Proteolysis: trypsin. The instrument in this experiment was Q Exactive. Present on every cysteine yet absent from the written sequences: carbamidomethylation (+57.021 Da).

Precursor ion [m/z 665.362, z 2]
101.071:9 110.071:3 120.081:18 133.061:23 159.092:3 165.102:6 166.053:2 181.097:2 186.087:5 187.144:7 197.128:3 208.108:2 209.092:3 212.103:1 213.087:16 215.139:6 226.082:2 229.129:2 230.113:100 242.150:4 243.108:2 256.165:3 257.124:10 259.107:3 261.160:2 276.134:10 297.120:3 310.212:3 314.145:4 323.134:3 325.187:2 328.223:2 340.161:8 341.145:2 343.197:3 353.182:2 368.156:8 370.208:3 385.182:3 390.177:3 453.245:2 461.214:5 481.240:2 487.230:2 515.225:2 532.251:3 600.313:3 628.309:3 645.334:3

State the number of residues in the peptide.
It contains 12 residues.

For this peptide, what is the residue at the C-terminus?
N, that is, asparagine.

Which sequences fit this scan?
FQNAALLTLQPN, very strong, 99%

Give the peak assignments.
y1 133.061 | y2 230.113 | b2 276.134 | b3 390.177 | b4 461.214 | b5 532.251 | b6 645.334 | y2-H2O 212.103 | y2-NH3 213.087 | y3-H2O 340.161 | y3-NH3 341.145 | y4-H2O 453.245 | b2-NH3 259.107 | b5-NH3 515.225 | b6-NH3 628.309 | int NA 186.087 | int LT-CO 187.144 | int LT-H2O 197.128 | int LT 215.139 | int LQ 242.150 | int QN 243.108 | int AAL 256.165 | int NAA 257.124 | int LLT-H2O 310.212 | int QNA 314.145 | int TLQ-H2O 325.187 | int LLT 328.223 | int TLQ 343.197 | int NAAL 370.208 | int QNAA 385.182 | immonium Q 101.071 | immonium F 120.081